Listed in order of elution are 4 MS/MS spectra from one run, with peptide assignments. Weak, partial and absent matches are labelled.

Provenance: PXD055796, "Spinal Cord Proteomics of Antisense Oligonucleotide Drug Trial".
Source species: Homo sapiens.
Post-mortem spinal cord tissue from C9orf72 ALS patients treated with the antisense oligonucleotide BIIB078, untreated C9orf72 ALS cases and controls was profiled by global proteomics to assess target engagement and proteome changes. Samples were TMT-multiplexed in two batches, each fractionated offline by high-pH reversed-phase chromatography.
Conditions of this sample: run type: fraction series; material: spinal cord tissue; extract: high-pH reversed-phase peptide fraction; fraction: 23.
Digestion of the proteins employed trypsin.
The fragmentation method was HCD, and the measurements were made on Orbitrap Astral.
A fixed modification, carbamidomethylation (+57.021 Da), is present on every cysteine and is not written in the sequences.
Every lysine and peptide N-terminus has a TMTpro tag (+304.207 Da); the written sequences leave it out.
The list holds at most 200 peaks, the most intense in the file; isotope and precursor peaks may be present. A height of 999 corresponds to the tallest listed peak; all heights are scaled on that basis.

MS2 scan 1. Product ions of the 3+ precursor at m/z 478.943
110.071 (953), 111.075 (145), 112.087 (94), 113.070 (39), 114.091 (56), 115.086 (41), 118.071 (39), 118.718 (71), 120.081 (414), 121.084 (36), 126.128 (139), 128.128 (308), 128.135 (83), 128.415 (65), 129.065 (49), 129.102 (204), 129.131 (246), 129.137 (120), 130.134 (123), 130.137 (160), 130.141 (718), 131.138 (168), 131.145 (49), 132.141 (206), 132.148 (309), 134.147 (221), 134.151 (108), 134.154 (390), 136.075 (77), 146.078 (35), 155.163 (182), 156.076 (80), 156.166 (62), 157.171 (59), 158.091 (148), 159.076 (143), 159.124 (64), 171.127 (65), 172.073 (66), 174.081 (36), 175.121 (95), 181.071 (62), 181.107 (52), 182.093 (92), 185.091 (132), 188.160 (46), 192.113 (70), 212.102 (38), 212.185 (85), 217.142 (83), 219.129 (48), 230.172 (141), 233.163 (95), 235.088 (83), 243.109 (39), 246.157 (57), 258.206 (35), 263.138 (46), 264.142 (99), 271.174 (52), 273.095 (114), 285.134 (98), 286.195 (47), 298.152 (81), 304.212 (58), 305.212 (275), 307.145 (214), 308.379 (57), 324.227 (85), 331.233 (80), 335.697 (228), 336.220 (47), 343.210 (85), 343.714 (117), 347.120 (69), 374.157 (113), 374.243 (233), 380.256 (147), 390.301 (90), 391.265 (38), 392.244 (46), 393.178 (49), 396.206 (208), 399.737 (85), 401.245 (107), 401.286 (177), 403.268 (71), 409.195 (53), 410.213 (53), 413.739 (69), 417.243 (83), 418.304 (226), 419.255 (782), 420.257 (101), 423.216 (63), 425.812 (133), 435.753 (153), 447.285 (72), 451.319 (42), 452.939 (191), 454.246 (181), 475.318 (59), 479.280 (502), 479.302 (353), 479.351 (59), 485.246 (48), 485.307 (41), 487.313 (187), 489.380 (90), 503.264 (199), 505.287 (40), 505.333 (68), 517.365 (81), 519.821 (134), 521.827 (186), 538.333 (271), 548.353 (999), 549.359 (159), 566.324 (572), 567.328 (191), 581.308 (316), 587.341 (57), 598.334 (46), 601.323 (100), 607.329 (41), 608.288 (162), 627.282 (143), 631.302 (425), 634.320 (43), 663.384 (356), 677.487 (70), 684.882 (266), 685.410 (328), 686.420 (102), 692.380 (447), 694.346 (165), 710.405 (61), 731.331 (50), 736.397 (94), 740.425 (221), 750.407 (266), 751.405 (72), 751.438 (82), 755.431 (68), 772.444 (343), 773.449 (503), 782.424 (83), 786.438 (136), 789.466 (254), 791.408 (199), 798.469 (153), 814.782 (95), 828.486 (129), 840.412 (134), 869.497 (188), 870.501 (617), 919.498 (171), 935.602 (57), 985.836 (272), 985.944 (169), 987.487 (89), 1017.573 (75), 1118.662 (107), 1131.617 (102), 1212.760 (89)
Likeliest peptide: NFPSHFLLR - 0.99
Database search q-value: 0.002
Species: Homo sapiens
Neutral mass: 1433.807 Da
Order taken from the database: none
Annotation: 110.07: immonium H, 111.08: immonium H isotope, 112.09: immonium R-NH3, 120.08: immonium F, 121.08: immonium F isotope, 126.13: reporter ion, 128.13: reporter ion, 128.14: reporter ion, 129.13: reporter ion, 129.14: reporter ion, 130.13: reporter ion, 130.14: reporter ion, 130.14: reporter ion, 131.14: reporter ion, 131.15: reporter ion, 132.14: reporter ion, 132.15: reporter ion, 134.15: reporter ion, 134.15: reporter ion, 134.15: reporter ion, 158.09: y1-NH3, 175.12: y1, 271.17: y2-NH3, 305.21: cleaved tag, 343.21: y5 2+, 374.24: int(FLL), 391.27: a1, 401.29: y3, 419.26: b1, 420.26: b1 isotope, 485.25: int(SHFL), 538.33: a2, 548.35: y4, 549.36: y4 isotope, 566.32: b2, 567.33: b2 isotope, 685.41: y5, 686.42: y5 isotope, 750.41: b4, 751.41: b4 isotope, 772.44: y6, 869.50: y7

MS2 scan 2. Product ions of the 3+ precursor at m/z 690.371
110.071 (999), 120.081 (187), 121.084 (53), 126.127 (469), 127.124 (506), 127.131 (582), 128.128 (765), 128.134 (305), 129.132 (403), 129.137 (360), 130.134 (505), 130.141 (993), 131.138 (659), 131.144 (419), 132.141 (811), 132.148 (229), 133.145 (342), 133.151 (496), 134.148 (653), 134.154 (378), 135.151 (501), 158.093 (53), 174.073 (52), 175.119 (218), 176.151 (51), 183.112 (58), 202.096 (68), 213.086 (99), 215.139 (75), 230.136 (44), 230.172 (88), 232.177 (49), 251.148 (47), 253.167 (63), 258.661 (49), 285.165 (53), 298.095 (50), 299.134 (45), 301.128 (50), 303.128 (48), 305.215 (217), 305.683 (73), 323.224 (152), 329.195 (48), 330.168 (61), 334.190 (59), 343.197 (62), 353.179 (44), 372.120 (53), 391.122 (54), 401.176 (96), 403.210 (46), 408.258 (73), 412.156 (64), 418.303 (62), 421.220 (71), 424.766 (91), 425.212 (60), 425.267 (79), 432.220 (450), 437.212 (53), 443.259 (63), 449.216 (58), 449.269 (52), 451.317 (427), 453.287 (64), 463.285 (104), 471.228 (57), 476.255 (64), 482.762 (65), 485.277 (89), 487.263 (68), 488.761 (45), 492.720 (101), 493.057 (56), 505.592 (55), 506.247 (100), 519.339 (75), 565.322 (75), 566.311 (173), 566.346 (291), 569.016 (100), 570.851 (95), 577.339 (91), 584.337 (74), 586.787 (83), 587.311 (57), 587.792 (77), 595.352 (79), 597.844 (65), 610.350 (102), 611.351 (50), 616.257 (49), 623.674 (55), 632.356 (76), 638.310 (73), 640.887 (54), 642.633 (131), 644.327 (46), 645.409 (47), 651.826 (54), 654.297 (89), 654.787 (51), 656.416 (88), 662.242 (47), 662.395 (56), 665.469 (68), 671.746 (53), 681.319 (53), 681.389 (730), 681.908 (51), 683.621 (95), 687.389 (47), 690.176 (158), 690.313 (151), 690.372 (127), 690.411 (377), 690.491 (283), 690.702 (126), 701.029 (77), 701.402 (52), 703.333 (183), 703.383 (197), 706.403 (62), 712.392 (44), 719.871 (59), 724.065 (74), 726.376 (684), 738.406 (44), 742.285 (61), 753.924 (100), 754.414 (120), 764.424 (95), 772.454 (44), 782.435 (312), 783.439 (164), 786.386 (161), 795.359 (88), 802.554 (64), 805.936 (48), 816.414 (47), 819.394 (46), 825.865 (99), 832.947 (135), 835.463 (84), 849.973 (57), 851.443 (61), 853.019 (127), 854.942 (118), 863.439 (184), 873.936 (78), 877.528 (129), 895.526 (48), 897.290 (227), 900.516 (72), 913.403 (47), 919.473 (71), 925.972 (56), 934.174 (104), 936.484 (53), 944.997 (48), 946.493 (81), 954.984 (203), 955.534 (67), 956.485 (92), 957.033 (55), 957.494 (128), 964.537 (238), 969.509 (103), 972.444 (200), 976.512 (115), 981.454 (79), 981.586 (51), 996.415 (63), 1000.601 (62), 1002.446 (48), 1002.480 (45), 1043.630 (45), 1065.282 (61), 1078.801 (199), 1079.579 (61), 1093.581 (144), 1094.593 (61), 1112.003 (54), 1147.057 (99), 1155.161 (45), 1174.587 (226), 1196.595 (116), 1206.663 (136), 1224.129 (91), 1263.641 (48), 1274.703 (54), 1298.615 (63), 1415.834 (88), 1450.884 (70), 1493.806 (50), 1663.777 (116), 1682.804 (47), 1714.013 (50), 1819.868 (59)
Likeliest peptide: GTFATLS[-18.0106]ELHCDK - 0.60; alternatively GTFATLSE[-18.0106]LHCDK - 0.30
The fragments leave the site open.
Species: Homo sapiens
Neutral mass: 2068.091 Da
Annotation for the leading candidate: 110.07: immonium H, 120.08: immonium F, 121.08: immonium F isotope, 126.13: reporter ion, 127.12: reporter ion, 127.13: reporter ion, 128.13: reporter ion, 128.13: reporter ion, 129.13: reporter ion, 129.14: reporter ion, 130.13: reporter ion, 130.14: reporter ion, 131.14: reporter ion, 131.14: reporter ion, 132.14: reporter ion, 132.15: reporter ion, 133.15: reporter ion, 133.15: reporter ion, 134.15: reporter ion, 134.15: reporter ion, 135.15: reporter ion, 183.11: int(LS[-18.0106]), 215.14: int(TL), 251.15: int(LH), 298.10: int(HC), 305.22: cleaved tag, 432.22: y4 2+, 449.22: int(S[-18.0106]ELH), 451.32: y1, 463.29: b2, 488.76: y5 2+, 566.35: y2, 610.35: b3, 611.35: b3 isotope, 644.33: y8 2+, 681.39: b4, 690.37: precursor 3+, 690.70: precursor 3+ isotope, 726.38: y3, 764.42: b5-H2O, 782.44: b5, 783.44: b5 isotope, 863.44: y4, 895.53: b6, 964.54: b7, 976.51: y5, 1093.58: b8, 1094.59: b8 isotope, 1174.59: y7, 1206.66: b9

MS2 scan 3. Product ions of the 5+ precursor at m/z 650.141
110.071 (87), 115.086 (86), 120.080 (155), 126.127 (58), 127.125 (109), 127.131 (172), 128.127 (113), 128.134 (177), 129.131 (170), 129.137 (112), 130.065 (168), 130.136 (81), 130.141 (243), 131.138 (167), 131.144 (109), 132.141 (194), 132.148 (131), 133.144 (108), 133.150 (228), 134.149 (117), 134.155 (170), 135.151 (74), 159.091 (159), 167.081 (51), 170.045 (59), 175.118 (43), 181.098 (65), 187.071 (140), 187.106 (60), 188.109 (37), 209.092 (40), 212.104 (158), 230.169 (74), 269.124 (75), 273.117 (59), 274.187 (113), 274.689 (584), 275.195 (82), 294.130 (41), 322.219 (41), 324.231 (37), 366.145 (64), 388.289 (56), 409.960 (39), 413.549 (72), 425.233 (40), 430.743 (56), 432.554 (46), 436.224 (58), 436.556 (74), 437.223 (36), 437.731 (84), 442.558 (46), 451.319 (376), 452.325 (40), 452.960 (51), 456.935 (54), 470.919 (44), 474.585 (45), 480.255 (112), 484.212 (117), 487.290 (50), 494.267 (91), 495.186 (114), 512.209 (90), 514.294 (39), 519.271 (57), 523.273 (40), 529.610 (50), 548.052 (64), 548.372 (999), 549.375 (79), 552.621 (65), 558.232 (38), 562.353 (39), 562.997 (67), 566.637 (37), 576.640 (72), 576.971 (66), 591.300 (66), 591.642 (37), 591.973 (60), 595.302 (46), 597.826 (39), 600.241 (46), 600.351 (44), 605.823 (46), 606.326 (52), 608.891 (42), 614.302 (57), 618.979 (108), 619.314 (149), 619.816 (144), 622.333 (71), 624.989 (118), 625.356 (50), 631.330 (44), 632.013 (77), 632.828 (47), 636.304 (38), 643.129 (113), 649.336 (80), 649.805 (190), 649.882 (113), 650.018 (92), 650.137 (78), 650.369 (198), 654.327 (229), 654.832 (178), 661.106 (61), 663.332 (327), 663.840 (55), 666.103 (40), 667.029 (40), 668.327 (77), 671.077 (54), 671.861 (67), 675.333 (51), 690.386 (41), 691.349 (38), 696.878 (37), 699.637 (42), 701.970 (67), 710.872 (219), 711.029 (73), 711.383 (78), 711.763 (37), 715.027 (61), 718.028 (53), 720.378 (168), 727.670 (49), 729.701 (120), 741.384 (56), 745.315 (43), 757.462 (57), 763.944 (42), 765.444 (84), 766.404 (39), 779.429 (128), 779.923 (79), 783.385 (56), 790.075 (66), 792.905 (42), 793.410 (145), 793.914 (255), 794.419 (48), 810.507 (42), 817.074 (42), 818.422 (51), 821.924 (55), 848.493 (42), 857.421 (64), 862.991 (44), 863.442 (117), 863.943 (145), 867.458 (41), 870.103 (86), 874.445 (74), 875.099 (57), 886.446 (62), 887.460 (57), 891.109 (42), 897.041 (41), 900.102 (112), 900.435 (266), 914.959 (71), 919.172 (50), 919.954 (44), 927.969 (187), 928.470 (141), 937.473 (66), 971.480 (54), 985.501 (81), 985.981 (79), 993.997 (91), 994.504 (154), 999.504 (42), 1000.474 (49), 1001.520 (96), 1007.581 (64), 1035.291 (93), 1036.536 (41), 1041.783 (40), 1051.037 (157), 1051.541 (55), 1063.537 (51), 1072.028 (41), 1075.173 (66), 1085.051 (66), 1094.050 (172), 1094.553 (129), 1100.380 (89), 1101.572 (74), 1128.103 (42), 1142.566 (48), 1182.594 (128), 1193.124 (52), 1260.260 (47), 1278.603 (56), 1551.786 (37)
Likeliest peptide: FNGGGHINHSIFWTNLSPNGGGEPK isolated at M+1 - 0.98
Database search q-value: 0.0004
Species: Homo sapiens
Neutral mass: 3245.669 Da (M+1 peak)
Order taken from the database: F1-G3, G4-H6, L16-S17, N19-E23
Annotation: 110.07: immonium H, 120.08: immonium F, 126.13: reporter ion, 127.13: reporter ion, 127.13: reporter ion, 128.13: reporter ion, 128.13: reporter ion, 129.13: reporter ion, 129.14: reporter ion, 130.14: reporter ion, 130.14: reporter ion, 131.14: reporter ion, 131.14: reporter ion, 132.14: reporter ion, 132.15: reporter ion, 133.14: reporter ion, 133.15: reporter ion, 134.15: reporter ion, 134.16: reporter ion, 135.15: reporter ion, 159.09: immonium W, 187.07: int(GE), 212.10: int(PN), 269.12: int(PNG), 274.69: y2 2+, 413.55: b9 3+, 437.73: b6 2+, 442.56: b10 3+, 451.32: y1, 452.33: y1 isotope, 480.26: b11 3+, 494.27: b7 2+, 512.21: int(PNGGGE), 548.37: y2, 549.38: y2 isotope, 591.30: b13 3+, 606.33: b3-NH3, 624.99: b14 3+, 654.33: b10-H2O 2+, 654.83: b10-H2O 2+ isotope, 663.33: b10 2+, 710.87: b11-H2O 2+, 729.70: b17 3+, 793.41: b12 2+, 793.91: b12 2+ isotope, 794.42: b12 2+ 2nd isotope, 821.92: y13-H2O 2+, 857.42: b6-NH3, 874.45: b6, 875.10: y22 3+, 886.45: b13 2+, 900.10: b23 3+, 900.44: b23 3+ isotope, 927.97: b14-H2O 2+, 928.47: b14-H2O 2+ isotope, 994.00: b15 2+, 994.50: b15 2+ isotope, 1085.05: b17-H2O 2+, 1094.05: b17 2+, 1094.55: b17 2+ isotope, 1101.57: b8, 1142.57: b18 2+

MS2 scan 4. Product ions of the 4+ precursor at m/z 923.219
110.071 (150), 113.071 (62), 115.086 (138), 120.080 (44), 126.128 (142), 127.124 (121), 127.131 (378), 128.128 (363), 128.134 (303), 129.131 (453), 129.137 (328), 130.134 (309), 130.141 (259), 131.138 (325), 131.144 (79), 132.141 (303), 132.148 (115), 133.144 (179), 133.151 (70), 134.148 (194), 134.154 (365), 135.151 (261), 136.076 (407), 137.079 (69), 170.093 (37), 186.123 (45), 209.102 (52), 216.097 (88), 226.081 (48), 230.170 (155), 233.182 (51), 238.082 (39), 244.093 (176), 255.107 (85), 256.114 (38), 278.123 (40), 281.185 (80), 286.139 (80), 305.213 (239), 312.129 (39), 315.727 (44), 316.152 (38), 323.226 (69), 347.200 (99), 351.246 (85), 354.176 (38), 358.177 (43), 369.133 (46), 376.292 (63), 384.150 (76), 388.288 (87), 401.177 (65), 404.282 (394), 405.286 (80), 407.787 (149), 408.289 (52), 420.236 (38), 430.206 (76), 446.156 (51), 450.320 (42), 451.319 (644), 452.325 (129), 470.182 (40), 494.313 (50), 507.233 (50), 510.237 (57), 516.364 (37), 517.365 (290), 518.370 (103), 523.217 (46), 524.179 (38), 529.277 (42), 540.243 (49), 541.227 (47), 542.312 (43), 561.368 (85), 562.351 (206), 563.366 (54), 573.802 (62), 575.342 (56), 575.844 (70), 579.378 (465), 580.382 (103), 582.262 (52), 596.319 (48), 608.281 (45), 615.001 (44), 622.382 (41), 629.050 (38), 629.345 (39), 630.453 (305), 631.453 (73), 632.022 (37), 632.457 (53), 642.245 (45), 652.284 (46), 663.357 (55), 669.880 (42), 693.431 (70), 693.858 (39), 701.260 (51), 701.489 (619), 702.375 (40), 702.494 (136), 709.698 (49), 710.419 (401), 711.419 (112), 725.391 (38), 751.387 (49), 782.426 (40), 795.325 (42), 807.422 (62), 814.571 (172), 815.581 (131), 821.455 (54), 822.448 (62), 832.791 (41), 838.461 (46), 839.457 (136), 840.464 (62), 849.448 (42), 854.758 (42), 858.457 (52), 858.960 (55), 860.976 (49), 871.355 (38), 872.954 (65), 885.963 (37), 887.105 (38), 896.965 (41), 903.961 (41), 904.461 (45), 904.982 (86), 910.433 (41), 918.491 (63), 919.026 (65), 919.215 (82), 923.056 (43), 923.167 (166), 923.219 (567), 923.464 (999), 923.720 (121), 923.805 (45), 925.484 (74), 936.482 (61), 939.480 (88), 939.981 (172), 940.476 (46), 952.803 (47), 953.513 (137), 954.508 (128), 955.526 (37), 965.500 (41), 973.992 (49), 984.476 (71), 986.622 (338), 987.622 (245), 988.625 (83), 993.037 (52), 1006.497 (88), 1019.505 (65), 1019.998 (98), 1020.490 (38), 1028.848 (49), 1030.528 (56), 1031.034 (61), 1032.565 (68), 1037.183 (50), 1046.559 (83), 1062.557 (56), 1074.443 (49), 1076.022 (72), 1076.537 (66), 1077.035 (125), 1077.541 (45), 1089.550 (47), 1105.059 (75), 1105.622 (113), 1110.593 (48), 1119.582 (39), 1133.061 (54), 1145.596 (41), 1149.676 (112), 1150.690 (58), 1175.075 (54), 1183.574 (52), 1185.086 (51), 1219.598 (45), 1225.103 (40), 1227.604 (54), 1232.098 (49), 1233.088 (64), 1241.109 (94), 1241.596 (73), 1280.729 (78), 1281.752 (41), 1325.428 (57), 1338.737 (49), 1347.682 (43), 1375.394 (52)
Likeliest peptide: VILALGDYMGATCHACIGGTNVRN[+0.9840]EMQK isolated at M+1 - 0.75; alternatively VILALGDYMGATCHACIGGTN[+0.9840]VRNEMQK isolated at M+1 - 0.15
Species: Homo sapiens
Neutral mass: 3688.847 Da (M+1 peak)
Annotation for the leading candidate: 110.07: immonium H, 126.13: reporter ion, 127.12: reporter ion, 127.13: reporter ion, 128.13: reporter ion, 128.13: reporter ion, 129.13: reporter ion, 129.14: reporter ion, 130.13: reporter ion, 130.14: reporter ion, 131.14: reporter ion, 131.14: reporter ion, 132.14: reporter ion, 132.15: reporter ion, 133.14: reporter ion, 133.15: reporter ion, 134.15: reporter ion, 134.15: reporter ion, 135.15: reporter ion, 136.08: immonium Y, 137.08: immonium Y isotope, 209.10: int(HA), 216.10: int(TN), 286.14: int(LGD), 305.21: cleaved tag, 347.20: y3-NH3 2+, 369.13: int(CHA), 376.29: a1, 401.18: int(RN[+0.9840]E), 404.28: b1, 405.29: b1 isotope, 420.24: y4 2+, 451.32: y1, 452.33: y1 isotope, 470.18: int(ATCH), 517.37: b2, 518.37: b2 isotope, 561.37: y2-H2O, 562.35: y2-NH3, 579.38: y2, 580.38: y2 isotope, 596.32: y7-H2O 2+, 630.45: b3, 631.45: b3 isotope, 632.46: b3 2nd isotope, 701.49: b4, 702.49: b4 isotope, 710.42: y3, 711.42: y3 isotope, 814.57: b5, 815.58: b5 isotope, 821.46: y4-H2O, 839.46: y4, 840.46: y4 isotope, 903.96: b14 2+, 904.46: b14 2+ isotope, 936.48: y5-H2O, 939.48: b15 2+, 939.98: b15 2+ isotope, 940.48: b15 2+ 2nd isotope, 986.62: b7, 987.62: b7 isotope, 988.63: b7 2nd isotope, 1019.51: b16 2+, 1020.00: b16 2+ isotope, 1076.02: b17 2+, 1110.59: y6, 1133.06: b19 2+, 1149.68: b8, 1150.69: b8 isotope, 1183.57: b20 2+, 1232.10: b21-NH3 2+, 1280.73: b9